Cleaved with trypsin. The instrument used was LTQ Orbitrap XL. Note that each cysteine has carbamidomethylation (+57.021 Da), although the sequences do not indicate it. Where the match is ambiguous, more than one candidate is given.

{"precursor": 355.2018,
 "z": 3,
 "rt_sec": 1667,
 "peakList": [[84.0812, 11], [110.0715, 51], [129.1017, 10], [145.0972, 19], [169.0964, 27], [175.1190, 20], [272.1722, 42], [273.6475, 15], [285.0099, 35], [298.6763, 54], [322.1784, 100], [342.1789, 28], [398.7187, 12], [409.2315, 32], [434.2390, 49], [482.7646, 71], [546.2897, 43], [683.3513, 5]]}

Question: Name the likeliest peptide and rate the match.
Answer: VPALHHHPR (secure, 99%)

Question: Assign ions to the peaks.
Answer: 175.1190 = y1 +R, 272.1722 = y2 +P, 409.2315 = y3 +H, 546.2897 = y4 +H, 273.6475 = y4^2, 683.3513 = y5 +H, 342.1789 = y5^2, 398.7187 = y6^2 +L, 434.2390 = y7^2 +A, 482.7646 = y8^2 +P, 322.1784 = y8^3, 169.0964 = PA internal, 110.0715 = imm H